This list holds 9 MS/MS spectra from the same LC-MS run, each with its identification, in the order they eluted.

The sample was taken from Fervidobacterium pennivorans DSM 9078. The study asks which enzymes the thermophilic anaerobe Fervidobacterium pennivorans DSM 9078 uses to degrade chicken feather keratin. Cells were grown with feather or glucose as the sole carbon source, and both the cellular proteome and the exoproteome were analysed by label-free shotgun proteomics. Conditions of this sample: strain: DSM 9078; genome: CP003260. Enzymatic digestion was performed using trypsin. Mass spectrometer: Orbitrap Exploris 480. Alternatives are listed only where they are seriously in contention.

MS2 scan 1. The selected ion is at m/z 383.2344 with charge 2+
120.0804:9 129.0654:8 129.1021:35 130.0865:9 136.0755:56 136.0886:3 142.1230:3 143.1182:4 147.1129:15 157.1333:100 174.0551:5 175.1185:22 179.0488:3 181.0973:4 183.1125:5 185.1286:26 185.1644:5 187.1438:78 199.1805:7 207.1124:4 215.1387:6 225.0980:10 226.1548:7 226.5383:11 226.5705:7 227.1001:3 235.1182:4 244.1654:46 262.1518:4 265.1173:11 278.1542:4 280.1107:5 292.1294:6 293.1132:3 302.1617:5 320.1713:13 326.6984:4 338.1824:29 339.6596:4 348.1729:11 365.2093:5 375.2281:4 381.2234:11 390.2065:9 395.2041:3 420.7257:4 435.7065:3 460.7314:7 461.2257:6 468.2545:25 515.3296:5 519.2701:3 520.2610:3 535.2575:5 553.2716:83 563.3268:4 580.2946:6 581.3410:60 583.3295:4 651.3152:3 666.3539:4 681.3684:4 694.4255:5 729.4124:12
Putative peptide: ALLSHPK, probability 99%
Modifications: none
Calculated monoisotopic mass: 764.4545 Da
Protein match: Sugar phosphate isomerase/epimerase (Ferpe_1702, H9UE16)
Protein positions: 112-118
Precursor neutral mass: 764.454 Da
Matched peaks: 147.1129 y1, 244.1654 y2, 381.2234 y3, 468.2545 y4, 581.3410 y5, 694.4255 y6, 185.1286 b2, 129.1021 y1-H2O, 130.0865 y1-NH3, 226.1548 y2-H2O, 563.3268 y5-H2O, 157.1333 a2, 320.1713 int LSH-H2O, 338.1824 int LSH

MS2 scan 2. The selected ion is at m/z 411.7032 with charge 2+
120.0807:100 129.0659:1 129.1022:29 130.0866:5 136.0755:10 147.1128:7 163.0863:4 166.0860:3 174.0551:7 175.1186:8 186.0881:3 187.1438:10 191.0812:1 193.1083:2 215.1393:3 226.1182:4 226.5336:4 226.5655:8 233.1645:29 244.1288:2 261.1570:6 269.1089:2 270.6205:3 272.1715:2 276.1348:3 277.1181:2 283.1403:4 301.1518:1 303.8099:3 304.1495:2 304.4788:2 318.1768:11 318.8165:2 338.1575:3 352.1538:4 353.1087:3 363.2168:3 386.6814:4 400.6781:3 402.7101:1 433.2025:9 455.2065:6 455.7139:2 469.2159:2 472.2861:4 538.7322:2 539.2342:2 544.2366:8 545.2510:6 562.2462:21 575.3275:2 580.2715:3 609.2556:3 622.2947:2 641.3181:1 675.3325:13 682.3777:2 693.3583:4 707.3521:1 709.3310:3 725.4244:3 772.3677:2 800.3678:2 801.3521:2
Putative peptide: FLEDGNK, probability 99%
Modifications: none
Calculated monoisotopic mass: 821.3919 Da
Protein match: Translation initiation factor IF-3 (infC, H9UA51)
Protein positions: 92-98
Precursor neutral mass: 821.392 Da
Matched peaks: 147.1128 y1, 318.1768 y3, 433.2025 y4, 675.3325 y6, 261.1570 b2, 562.2462 b5, 129.1022 y1-H2O, 130.0866 y1-NH3, 244.1288 y2-NH3, 301.1518 y3-NH3, 544.2366 b5-H2O, 233.1645 a2, 120.0807 imm F

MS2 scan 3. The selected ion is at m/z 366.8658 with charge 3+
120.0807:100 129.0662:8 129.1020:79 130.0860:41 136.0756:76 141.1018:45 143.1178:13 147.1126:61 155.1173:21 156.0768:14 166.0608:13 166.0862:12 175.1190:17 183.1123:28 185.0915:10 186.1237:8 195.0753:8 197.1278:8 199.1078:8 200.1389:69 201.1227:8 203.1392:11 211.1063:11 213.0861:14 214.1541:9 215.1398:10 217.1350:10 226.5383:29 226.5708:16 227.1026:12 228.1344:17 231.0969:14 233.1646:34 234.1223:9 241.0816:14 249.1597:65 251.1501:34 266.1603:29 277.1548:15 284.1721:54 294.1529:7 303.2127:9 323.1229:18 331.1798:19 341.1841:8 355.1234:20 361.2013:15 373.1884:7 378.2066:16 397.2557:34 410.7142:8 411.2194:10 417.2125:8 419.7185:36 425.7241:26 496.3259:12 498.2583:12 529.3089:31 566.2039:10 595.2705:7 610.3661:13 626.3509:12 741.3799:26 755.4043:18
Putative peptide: IFPDKSYTK, probability 99%
Modifications: none
Calculated monoisotopic mass: 1097.5757 Da
Protein match: Large ribosomal subunit protein uL16 (rplP, H9UD90)
Protein positions: 68-76
Precursor neutral mass: 1097.576 Da
Matched peaks: 147.1126 y1, 411.2194 y3, 498.2583 y4, 626.3509 y5, 741.3799 y6, 419.7185 y7(2+), 129.1020 y1-H2O, 130.0860 y1-NH3, 410.7142 y7-H2O(2+), 417.2125 b7-H2O(2+), 233.1646 a2, 341.1841 int PDK, 120.0807 imm F, 136.0756 imm Y

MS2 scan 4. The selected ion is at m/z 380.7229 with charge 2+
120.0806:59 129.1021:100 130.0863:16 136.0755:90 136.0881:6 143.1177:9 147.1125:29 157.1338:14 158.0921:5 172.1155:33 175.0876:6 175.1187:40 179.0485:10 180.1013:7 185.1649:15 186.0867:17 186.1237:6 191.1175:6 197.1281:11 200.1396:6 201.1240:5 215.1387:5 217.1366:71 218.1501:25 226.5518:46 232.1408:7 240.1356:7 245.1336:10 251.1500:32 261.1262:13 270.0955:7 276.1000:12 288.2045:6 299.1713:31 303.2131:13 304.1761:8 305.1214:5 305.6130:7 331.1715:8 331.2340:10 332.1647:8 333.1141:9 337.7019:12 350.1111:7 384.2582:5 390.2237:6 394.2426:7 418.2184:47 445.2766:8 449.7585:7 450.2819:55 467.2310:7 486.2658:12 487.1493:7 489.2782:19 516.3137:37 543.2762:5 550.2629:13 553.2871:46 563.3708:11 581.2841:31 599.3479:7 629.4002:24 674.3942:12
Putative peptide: MLANLAK, probability 99%
Modifications: none
Calculated monoisotopic mass: 759.4313 Da
Protein match: 2-amino-4-ketopentanoate thiolase (Ferpe_1991, H9UEU6)
Protein positions: 1-7
Precursor neutral mass: 759.431 Da
Matched peaks: 147.1125 y1, 218.1501 y2, 331.2340 y3, 445.2766 y4, 516.3137 y5, 629.4002 y6, 245.1336 b2, 129.1021 y1-H2O, 130.0863 y1-NH3, 200.1396 y2-H2O, 201.1240 y2-NH3, 217.1366 a2

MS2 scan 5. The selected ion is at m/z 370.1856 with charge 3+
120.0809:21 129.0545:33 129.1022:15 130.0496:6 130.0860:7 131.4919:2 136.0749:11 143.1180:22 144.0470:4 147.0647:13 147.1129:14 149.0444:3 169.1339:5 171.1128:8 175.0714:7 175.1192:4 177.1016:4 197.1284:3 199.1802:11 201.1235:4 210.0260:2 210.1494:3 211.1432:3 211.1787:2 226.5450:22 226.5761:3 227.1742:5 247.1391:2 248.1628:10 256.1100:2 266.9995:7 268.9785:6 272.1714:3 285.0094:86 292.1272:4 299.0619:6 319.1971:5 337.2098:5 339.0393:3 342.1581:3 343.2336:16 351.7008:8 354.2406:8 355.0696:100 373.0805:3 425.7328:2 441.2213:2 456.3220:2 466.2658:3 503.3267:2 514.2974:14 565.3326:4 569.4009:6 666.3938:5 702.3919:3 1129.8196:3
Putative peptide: DSGFHVFATK, probability 90%
Modifications: none
Calculated monoisotopic mass: 1107.5349 Da
Protein match: 2-oxoacid:acceptor oxidoreductase, alpha subunit (Ferpe_0301, H9UA99)
Protein positions: 32-41
Precursor neutral mass: 1107.535 Da
Matched peaks: 147.1129 y1, 248.1628 y2, 319.1971 y3, 466.2658 y4, 565.3326 y5, 702.3919 y6, 351.7008 y6(2+), 129.1022 y1-H2O, 130.0860 y1-NH3, 175.0714 a2, 120.0809 imm F

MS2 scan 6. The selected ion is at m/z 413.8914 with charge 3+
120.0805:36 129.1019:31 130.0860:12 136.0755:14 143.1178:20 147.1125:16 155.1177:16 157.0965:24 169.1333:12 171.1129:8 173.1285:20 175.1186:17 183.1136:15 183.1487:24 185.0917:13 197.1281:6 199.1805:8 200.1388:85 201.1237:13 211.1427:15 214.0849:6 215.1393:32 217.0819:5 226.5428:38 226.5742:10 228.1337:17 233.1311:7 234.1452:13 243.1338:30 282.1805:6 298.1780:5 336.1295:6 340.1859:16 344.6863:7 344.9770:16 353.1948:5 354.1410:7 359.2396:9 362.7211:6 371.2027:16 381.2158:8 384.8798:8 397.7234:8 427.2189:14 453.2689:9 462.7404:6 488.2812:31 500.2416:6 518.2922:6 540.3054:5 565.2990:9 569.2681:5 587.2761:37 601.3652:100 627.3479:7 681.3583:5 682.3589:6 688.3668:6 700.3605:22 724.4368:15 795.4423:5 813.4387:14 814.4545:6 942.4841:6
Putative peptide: SPLELLSEHSK, probability 99%
Modifications: none
Calculated monoisotopic mass: 1238.6507 Da
Protein match: Phosphate transport regulator related to PhoU (Ferpe_0820, H9UBP3)
Protein positions: 13-23
Precursor neutral mass: 1238.652 Da
Matched peaks: 147.1125 y1, 234.1452 y2, 371.2027 y3, 500.2416 y4, 587.2761 y5, 700.3605 y6, 813.4387 y7, 942.4841 y8, 384.8798 y10(3+), 185.0917 b2, 298.1780 b3, 427.2189 b4, 540.3054 b5, 129.1019 y1-H2O, 130.0860 y1-NH3, 353.1948 y3-H2O, 569.2681 y5-H2O, 682.3589 y6-H2O, 795.4423 y7-H2O, 462.7404 y8-H2O(2+), 157.0965 a2, 336.1295 int SEH-H2O, 340.1859 int PLE, 354.1410 int SEH, 453.2689 int PLEL

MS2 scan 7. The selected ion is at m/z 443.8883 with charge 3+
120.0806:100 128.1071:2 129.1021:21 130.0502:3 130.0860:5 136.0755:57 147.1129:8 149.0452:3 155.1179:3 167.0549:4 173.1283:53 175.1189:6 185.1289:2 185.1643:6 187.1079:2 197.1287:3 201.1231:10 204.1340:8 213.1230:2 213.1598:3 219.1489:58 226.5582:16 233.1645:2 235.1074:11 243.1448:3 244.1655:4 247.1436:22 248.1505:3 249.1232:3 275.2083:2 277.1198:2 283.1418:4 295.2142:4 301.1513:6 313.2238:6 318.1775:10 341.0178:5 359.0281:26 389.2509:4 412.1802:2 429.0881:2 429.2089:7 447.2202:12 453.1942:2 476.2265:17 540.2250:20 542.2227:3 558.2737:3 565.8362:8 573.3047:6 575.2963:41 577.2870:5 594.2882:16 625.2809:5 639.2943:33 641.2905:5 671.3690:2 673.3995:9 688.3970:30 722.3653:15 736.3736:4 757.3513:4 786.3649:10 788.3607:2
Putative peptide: KAIMEYFENGK, probability 99%
Modifications: none
Calculated monoisotopic mass: 1328.6435 Da
Protein match: CotH protein (Ferpe_1819, H9UEC7)
Protein positions: 177-187
Precursor neutral mass: 1328.643 Da
Matched peaks: 147.1129 y1, 204.1340 y2, 318.1775 y3, 447.2202 y4, 594.2882 y5, 757.3513 y6, 313.2238 b3, 573.3047 b5, 736.3736 b6, 129.1021 y1-H2O, 130.0860 y1-NH3, 187.1079 y2-NH3, 301.1513 y3-NH3, 429.2089 y4-H2O, 295.2142 b3-H2O, 120.0806 imm F, 136.0755 imm Y

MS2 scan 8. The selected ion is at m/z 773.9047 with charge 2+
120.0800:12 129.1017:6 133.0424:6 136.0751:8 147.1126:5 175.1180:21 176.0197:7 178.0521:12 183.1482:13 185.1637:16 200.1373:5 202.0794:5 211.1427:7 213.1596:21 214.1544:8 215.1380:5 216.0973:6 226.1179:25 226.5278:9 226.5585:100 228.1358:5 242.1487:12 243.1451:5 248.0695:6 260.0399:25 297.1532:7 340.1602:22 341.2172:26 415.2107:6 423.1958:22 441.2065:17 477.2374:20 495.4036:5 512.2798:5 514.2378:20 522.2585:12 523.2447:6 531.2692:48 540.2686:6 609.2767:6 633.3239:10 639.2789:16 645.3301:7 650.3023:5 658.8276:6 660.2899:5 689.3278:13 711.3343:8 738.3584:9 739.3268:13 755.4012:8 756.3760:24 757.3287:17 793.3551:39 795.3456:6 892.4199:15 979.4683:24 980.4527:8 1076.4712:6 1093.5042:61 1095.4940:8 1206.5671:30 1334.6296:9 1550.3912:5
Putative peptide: VLQINSVC(cam)GVGSTGR, probability 99%
Modifications: carbamidomethylation on C8
Calculated monoisotopic mass: 1545.7933 Da
Protein match: Glycosyltransferase (Ferpe_0107, H9U9S6)
Protein positions: 3-17
Precursor neutral mass: 1545.795 Da
Matched peaks: 175.1180 y1, 477.2374 y5, 633.3239 y7, 793.3551 y8, 892.4199 y9, 979.4683 y10, 1093.5042 y11, 1206.5671 y12, 1334.6296 y13, 213.1596 b2, 341.2172 b3, 1076.4712 y11-NH3, 658.8276 y13-H2O(2+), 185.1637 a2, 133.0424 imm C(cam)

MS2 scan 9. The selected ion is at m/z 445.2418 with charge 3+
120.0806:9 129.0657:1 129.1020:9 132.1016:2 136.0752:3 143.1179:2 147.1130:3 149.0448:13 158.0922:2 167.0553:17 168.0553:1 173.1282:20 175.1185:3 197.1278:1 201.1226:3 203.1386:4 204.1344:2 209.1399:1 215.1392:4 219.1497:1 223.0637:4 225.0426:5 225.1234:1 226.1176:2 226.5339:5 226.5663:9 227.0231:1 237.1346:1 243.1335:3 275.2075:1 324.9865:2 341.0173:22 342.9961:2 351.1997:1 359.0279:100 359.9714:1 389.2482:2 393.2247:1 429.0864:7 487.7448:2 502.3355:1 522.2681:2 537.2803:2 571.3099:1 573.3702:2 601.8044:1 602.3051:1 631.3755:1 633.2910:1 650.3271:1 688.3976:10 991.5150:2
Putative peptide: VDKLDIQEAFR, probability 90%
Modifications: none
Calculated monoisotopic mass: 1332.7038 Da
Protein match: DnaJ-like protein (Ferpe_0977, H9UC44)
Protein positions: 118-128
Precursor neutral mass: 1332.704 Da
Matched peaks: 175.1185 y1, 393.2247 y3, 522.2681 y4, 650.3271 y5, 991.5150 y8, 571.3099 b5, 158.0922 y1-NH3, 120.0806 imm F